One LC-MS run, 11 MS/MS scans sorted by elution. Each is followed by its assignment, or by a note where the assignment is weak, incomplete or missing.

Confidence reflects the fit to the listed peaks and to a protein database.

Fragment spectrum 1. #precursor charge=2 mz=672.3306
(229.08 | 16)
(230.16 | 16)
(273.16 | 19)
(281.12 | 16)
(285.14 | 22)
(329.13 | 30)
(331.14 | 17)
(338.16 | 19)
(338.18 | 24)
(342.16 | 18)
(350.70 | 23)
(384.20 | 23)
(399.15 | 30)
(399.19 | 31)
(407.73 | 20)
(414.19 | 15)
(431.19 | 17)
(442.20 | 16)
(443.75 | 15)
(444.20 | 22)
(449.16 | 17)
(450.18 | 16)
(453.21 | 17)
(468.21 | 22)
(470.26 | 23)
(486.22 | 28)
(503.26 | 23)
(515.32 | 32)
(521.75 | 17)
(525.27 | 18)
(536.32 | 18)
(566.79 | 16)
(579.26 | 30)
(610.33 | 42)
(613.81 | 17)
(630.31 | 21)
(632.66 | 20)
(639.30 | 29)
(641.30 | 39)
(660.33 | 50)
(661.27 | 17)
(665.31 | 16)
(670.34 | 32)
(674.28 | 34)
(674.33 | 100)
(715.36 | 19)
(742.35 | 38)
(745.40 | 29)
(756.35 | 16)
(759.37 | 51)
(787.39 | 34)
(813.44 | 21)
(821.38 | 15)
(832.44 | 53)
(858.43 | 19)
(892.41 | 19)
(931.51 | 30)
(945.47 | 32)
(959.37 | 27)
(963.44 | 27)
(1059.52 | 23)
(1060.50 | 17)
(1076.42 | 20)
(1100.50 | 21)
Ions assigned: 503.26 is y5; 759.37 is y7; 858.43 is y8; 945.47 is y9; 1059.52 is y10; 285.14 is b2; 399.19 is b3; 486.22 is b4; 742.35 is y7-NH3; 521.75 is y10-NH3++; 468.21 is b4-H2O
First choice: (ac)-LENSVQQGSSPR, probability 40%

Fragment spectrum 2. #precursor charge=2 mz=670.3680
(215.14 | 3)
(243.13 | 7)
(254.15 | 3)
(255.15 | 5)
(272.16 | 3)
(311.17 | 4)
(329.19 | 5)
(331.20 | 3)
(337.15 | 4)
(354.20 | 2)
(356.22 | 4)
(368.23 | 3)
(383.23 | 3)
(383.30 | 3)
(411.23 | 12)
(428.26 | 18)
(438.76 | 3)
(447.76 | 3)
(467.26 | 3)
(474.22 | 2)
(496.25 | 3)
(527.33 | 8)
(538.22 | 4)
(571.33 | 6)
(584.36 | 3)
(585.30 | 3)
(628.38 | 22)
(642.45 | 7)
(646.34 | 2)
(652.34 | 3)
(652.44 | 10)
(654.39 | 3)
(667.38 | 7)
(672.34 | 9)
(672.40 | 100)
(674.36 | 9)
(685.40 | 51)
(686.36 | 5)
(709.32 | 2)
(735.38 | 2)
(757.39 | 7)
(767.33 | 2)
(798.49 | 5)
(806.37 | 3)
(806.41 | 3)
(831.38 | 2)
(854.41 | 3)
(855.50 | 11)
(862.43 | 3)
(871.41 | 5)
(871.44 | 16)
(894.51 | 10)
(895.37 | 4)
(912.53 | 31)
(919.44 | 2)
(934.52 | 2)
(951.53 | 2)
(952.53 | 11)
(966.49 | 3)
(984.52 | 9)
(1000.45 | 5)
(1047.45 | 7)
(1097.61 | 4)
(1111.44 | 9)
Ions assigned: 329.19 is y3; 571.33 is y5; 686.36 is y6; 757.39 is y7; 871.44 is y8; 984.52 is y9; 1097.61 is y10; 243.13 is b2; 356.22 is b3; 654.39 is b6; 854.41 is y8-NH3; 215.14 is a2
First choice: IEILNADNKPGR, probability 90%

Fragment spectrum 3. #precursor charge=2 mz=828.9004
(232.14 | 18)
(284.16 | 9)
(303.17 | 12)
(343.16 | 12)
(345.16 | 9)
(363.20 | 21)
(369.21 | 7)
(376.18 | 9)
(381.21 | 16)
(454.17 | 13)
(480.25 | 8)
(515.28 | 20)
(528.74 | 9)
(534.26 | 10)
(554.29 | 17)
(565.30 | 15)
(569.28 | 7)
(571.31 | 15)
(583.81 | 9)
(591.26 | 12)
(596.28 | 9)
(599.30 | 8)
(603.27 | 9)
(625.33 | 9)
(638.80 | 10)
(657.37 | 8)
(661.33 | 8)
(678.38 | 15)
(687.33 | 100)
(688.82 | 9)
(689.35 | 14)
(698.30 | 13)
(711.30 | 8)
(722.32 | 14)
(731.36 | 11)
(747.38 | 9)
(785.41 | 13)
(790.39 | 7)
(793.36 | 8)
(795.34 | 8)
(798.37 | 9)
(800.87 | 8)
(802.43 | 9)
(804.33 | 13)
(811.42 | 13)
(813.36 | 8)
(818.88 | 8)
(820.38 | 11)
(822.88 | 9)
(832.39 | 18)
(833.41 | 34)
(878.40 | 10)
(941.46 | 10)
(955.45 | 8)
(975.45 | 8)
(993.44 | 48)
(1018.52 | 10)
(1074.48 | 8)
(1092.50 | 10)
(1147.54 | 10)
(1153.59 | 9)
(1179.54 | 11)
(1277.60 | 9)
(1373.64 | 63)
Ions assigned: 795.34 is y7; 993.44 is y9; 1092.50 is y10; 1179.54 is y11; 638.80 is y12++; 1373.64 is y13; 687.33 is y13++; 284.16 is b3; 381.21 is b4; 565.30 is b6; 1074.48 is y10-H2O; 363.20 is b4-H2O; 820.38 is precursor-NH3++
First choice: (ac)-VAAPPSVPTSDSTEEK, probability 40%

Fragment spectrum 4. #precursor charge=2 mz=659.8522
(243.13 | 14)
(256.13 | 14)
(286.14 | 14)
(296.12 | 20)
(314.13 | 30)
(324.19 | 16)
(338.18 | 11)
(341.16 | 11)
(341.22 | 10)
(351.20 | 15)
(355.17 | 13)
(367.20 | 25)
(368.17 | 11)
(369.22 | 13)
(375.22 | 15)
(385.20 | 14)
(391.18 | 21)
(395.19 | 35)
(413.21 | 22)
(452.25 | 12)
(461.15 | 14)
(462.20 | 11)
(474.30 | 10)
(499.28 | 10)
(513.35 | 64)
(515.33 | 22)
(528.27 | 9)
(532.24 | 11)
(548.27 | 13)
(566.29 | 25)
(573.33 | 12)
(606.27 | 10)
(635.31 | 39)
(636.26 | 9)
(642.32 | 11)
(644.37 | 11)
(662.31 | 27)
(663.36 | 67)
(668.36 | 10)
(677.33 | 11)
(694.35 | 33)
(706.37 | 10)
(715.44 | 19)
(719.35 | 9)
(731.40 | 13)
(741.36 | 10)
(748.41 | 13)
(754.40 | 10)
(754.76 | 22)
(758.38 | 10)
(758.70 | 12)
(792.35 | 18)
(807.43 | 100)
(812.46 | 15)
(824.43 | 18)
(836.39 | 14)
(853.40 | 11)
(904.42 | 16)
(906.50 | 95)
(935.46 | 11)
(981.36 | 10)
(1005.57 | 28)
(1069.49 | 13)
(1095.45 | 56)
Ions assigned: 566.29 is y4; 694.35 is y5; 807.43 is y6; 906.50 is y7; 1005.57 is y8; 314.13 is b3; 413.21 is b4; 677.33 is y5-NH3; 296.12 is b3-H2O; 395.19 is b4-H2O; 286.14 is a3; 385.20 is a4; 341.22 is internal-VLQ
First choice: (+26)-EGTVVLQYEVR, probability 80%

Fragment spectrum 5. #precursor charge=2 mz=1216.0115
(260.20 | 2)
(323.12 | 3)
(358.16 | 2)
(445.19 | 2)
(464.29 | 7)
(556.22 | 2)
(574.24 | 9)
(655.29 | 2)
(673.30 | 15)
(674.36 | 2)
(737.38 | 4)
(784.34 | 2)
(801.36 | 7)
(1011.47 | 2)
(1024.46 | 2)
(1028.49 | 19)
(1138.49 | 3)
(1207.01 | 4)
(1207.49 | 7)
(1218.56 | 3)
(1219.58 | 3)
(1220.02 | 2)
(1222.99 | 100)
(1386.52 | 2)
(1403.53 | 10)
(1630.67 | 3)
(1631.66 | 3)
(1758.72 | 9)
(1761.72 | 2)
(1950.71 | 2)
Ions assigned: 260.20 is y2; 464.29 is y4; 737.38 is y7; 1138.49 is y11; 1403.53 is y13; 1630.67 is y15; 1758.72 is y16; 358.16 is b3; 445.19 is b4; 574.24 is b5; 673.30 is b6; 801.36 is b7; 1028.49 is b9; 1386.52 is y13-NH3; 556.22 is b5-H2O; 655.29 is b6-H2O; 784.34 is b7-NH3; 1011.47 is b9-NH3; 1950.71 is b18-NH3; 1207.01 is precursor-H2O++; 1207.49 is precursor-NH3++; 1631.66 is y15 isotope
First choice: LDESEVQNLC(triox)NDGDNGSEGFIK, probability 40%

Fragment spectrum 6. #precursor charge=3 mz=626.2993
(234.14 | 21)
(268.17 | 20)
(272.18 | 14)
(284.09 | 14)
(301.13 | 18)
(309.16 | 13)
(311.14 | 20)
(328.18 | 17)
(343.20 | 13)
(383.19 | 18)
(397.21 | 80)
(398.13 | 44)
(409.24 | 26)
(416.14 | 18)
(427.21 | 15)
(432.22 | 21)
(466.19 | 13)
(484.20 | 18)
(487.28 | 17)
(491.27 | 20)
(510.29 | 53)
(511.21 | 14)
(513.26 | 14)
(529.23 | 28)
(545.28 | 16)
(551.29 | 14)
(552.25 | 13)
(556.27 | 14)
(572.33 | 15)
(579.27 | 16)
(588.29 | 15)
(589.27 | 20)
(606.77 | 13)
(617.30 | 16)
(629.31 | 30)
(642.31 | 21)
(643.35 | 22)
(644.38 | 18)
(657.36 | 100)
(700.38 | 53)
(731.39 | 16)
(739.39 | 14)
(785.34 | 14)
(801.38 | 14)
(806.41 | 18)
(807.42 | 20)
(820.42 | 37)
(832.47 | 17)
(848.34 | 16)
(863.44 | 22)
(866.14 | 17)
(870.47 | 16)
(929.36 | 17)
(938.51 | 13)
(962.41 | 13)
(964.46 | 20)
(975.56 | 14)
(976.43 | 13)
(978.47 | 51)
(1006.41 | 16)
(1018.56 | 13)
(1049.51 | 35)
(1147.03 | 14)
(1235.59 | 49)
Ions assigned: 409.24 is y3; 643.35 is y5; 700.38 is y6; 863.44 is y7; 432.22 is y7++; 978.47 is y8; 1049.51 is y9; 1235.59 is y10; 731.39 is y12++; 416.14 is b4; 529.23 is b5; 642.31 is b6; 284.09 is b3-NH3; 398.13 is b4-H2O; 511.21 is b5-H2O
First choice: N(deam)GQDLIWADYGPHYVK, probability 98%

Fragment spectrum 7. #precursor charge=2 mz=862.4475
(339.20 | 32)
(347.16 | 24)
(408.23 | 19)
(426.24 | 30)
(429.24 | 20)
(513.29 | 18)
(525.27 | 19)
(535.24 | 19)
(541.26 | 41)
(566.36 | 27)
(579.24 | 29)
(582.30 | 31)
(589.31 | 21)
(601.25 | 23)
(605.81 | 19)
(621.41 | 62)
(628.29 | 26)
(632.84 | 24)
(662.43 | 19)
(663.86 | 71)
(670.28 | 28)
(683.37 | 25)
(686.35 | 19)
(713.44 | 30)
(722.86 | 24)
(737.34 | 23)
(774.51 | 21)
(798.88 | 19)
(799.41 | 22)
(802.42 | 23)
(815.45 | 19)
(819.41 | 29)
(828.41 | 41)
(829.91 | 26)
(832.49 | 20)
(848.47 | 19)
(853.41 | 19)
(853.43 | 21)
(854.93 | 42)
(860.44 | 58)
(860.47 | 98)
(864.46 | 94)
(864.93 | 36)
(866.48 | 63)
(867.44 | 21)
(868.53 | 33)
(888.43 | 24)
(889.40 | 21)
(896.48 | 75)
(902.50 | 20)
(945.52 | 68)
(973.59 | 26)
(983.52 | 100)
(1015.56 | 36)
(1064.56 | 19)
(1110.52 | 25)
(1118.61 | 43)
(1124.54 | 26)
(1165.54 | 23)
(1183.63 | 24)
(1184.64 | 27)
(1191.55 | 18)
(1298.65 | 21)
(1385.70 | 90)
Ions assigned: 896.48 is y8; 983.52 is y9; 1183.63 is y11; 1298.65 is y12; 1385.70 is y13; 339.20 is b3; 426.24 is b4; 541.26 is b5; 628.29 is b6; 828.41 is b8; 408.23 is b4-H2O; 853.43 is precursor-H2O++; 1184.64 is y11 isotope
First choice: PIQSDSISPAFTSFVK, probability 90%

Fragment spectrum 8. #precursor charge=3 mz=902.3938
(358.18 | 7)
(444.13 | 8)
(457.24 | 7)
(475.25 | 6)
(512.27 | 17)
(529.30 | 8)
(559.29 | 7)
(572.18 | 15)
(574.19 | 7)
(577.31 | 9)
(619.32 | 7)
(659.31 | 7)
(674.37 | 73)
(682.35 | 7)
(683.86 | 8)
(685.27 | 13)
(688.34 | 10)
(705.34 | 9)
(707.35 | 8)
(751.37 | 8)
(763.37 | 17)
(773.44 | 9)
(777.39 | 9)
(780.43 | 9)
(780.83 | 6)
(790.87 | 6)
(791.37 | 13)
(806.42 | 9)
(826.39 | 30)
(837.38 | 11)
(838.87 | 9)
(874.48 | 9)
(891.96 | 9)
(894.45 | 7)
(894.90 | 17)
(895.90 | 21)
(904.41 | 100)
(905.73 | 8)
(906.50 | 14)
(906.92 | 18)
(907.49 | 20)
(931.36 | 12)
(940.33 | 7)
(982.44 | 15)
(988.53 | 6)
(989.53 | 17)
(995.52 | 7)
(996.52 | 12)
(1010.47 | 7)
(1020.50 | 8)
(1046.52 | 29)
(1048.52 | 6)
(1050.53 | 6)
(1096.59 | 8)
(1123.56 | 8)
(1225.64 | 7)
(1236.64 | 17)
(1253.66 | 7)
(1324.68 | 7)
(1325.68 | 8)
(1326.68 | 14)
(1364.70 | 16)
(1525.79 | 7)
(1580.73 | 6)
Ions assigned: 577.31 is y5; 674.37 is y6; 773.44 is y7; 874.48 is y8; 988.53 is y9
First choice: (ac)-VC(cam)NSC(cam)FEGDSFGTDVNTVPSTIEK, probability 25%

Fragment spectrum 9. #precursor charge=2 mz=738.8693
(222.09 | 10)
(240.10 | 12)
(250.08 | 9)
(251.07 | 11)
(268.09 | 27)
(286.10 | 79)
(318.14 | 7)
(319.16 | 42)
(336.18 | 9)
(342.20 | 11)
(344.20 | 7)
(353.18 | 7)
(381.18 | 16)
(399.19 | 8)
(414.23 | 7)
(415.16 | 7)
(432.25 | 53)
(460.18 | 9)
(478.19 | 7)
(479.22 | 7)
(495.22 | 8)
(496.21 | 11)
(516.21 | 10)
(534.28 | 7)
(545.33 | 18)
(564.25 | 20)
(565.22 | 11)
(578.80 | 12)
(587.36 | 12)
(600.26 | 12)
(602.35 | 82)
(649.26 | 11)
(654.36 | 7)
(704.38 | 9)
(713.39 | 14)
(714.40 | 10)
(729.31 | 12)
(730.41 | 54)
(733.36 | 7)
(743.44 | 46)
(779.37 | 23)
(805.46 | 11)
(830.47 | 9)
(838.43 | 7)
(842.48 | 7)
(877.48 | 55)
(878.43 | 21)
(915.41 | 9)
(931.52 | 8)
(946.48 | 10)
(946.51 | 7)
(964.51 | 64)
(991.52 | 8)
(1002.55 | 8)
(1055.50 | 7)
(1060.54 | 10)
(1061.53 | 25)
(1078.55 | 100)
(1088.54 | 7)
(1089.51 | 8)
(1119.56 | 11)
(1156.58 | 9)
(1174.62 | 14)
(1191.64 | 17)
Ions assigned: 319.16 is y3; 432.25 is y4; 545.33 is y5; 602.35 is y6; 730.41 is y7; 877.48 is y8; 964.51 is y9; 1078.55 is y10; 1191.64 is y11; 286.10 is b2; 399.19 is b3; 414.23 is y4-H2O; 713.39 is y7-NH3; 946.51 is y9-H2O; 1060.54 is y10-H2O; 1061.53 is y10-NH3; 1174.62 is y11-NH3; 268.09 is b2-H2O; 381.18 is b3-H2O; 495.22 is b4-H2O; 496.21 is b4-NH3
First choice: (ac)-ENINSFQGLLDGK, probability 80%

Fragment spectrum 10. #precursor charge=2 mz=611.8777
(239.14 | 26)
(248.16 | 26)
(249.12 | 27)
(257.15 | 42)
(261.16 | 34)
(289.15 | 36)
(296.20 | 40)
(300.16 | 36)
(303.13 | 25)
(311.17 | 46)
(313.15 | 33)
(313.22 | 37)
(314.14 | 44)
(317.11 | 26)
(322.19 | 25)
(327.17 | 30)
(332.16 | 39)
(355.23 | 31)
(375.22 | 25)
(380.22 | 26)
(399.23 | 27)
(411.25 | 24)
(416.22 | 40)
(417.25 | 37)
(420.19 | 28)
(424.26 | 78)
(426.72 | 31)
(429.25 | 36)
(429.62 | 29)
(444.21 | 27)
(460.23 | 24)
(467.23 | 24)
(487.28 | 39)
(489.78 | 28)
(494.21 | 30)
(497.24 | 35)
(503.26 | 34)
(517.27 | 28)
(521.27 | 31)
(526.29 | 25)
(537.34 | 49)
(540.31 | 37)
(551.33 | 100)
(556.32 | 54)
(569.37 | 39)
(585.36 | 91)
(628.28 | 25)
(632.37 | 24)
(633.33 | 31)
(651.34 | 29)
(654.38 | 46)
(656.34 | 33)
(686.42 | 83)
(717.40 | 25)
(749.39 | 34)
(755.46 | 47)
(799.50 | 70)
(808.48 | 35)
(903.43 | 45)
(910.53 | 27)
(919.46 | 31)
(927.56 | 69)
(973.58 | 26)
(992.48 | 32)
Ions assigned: 686.42 is y6; 799.50 is y7; 927.56 is y8; 296.20 is b3; 424.26 is b4; 537.34 is b5; 313.22 is y3-H2O; 910.53 is y8-NH3
First choice: (+26)-IGVQIIQNALK, probability 40%

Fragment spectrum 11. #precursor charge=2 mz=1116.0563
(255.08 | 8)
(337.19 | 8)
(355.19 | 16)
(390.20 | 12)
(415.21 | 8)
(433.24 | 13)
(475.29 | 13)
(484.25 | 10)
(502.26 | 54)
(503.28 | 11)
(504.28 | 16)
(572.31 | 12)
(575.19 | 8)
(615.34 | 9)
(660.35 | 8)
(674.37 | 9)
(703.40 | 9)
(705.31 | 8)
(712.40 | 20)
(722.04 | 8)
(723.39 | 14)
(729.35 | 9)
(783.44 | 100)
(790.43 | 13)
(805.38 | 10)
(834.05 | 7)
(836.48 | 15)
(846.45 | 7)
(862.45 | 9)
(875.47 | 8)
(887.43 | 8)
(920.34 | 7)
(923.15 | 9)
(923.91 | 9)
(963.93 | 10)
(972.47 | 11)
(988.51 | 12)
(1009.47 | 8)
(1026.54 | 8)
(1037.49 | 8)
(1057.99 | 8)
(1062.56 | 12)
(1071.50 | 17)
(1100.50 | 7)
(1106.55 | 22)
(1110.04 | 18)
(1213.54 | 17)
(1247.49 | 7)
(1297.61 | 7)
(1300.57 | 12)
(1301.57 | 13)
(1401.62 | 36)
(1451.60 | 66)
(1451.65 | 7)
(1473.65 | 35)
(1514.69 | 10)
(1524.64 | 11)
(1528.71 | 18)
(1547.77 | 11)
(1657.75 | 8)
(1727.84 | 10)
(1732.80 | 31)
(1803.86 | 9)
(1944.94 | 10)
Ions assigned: 1037.49 is y10; 1297.61 is y12; 1528.71 is y15; 390.20 is b3; 503.28 is b4; 703.40 is b6; 790.43 is b7; 572.31 is b5-H2O; 475.29 is a4
First choice: FEIISLSGSFLNSESN(deam)GTVTK, probability 25%; alternatively FEIISLSGSFLN(deam)SESNGTVTK, probability 5%
The doubt is over which residue is modified.

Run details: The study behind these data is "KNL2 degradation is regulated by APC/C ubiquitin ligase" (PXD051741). The sample material stems from Arabidopsis thaliana. Cleavage enzyme: trypsin. The spectra were recorded on maXis.